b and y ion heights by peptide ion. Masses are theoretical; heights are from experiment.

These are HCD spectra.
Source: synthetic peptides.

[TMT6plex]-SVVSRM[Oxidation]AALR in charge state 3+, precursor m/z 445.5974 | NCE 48
(175.119 100) = y1+
(288.203 9) = y2+
(317.202 56) = b1+
(359.240 16) = y3+
(379.740 15) = b5++
(416.271 74) = b2+
(430.277 34) = y4+
(453.257 2) = b6++
(515.339 35) = b3+
(602.371 16) = b4+

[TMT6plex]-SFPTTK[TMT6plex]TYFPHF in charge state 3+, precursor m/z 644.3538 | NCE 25
(166.086 2) = y1+
(303.145 11) = y2+
(317.202 2) = b1+
(400.198 41) = y3+
(464.271 2) = b2+
(547.266 5) = y4+
(560.842 6) = b6++
(611.366 11) = b7++
(692.897 33) = b8++
(734.395 2) = y10++
(766.432 100) = b9++
(814.958 4) = b10++
(883.488 1) = b11++

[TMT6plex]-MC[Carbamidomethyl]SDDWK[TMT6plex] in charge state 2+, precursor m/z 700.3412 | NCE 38
(361.211 33) = b1+
(376.276 40) = y1+
(521.241 16) = b2+
(562.355 100) = y2+
(608.273 6) = b3+
(677.382 28) = y3+
(723.300 38) = b4+
(792.409 5) = y4+
(838.327 84) = b5+
(879.441 10) = y5+
(1024.407 9) = b6+
(1039.472 14) = y6+

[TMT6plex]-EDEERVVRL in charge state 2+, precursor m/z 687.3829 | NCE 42
(132.102 3) = y1+
(288.203 8) = y2+
(321.724 4) = y5++
(359.213 20) = b1+
(386.245 7) = y6++
(444.717 14) = b5++
(450.767 17) = y7++
(474.240 60) = b2+
(486.340 9) = y4+
(494.251 8) = b6++
(508.280 8) = y8++
(603.282 33) = b3+
(621.836 100) = b8++
(642.441 11) = y5+
(732.325 20) = b4+
(771.484 5) = y6+
(900.526 14) = y7+
(1015.553 7) = y8+
(1086.563 14) = b7+

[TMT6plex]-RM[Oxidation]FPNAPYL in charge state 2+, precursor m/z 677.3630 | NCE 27
(295.165 12) = y2+
(392.218 100) = y3+
(446.239 21) = b5++
(463.255 17) = y4+
(481.758 43) = b6++
(530.284 34) = b7++
(611.816 58) = b8++
(674.351 19) = y6+
(680.375 14) = b3+
(821.419 5) = y7+
(891.471 10) = b5+
(962.508 39) = b6+

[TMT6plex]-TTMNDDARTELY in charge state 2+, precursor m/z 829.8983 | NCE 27
(182.081 3) = y1+
(295.165 3) = y2+
(331.218 7) = b1+
(432.266 3) = b2+
(563.306 3) = b3+
(567.774 9) = b8++
(618.298 2) = b9++
(677.349 3) = b4+
(681.357 2) = y5+
(682.819 31) = b10++
(739.361 33) = b11++
(752.394 100) = y6+
(792.376 27) = b5+
(867.421 31) = y7+
(907.403 96) = b6+
(978.440 6) = b7+
(982.448 2) = y8+
(1096.491 5) = y9+
(1227.531 5) = y10+
(1328.579 14) = y11+

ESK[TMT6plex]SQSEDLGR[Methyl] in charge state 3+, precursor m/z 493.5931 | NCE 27
(189.135 7) = y1+
(217.082 8) = b2+
(246.156 12) = y2+
(287.674 4) = b3++
(331.190 6) = b4++
(359.240 20) = y3+
(395.219 8) = b5++
(409.704 4) = y7++
(438.735 3) = b6++
(474.267 37) = y4+
(574.340 16) = b3+
(603.310 38) = y5+
(631.849 17) = y9++
(661.372 5) = b4+
(690.342 100) = y6+

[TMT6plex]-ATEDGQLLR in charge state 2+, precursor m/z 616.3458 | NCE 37
(175.119 49) = y1+
(288.203 7) = y2+
(301.207 16) = b1+
(401.287 3) = y3+
(402.255 8) = b2+
(529.346 3) = y4+
(531.298 17) = b3+
(586.367 100) = y5+
(646.325 60) = b4+
(701.394 15) = y6+
(703.346 22) = b5+
(830.437 11) = y7+
(831.405 82) = b6+
(931.484 24) = y8+
(944.489 33) = b7+
(1057.573 19) = b8+

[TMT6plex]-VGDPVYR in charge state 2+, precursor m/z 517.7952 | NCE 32
(175.119 17) = y1+
(329.239 4) = b1+
(338.182 1) = y2+
(386.260 2) = b2+
(501.287 99) = b3+
(534.303 100) = y4+
(598.340 3) = b4+
(697.408 11) = b5+
(706.352 4) = y6+
(860.472 5) = b6+

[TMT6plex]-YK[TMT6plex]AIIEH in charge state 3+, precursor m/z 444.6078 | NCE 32
(156.077 91) = y1+
(285.119 8) = y2+
(375.749 5) = b2++
(393.234 3) = b1+
(398.203 3) = y3+
(411.268 34) = b3++
(467.810 95) = b4++
(470.295 1) = y6++
(524.352 63) = b5++
(588.873 100) = b6++
(821.529 1) = b3+
(934.613 2) = b4+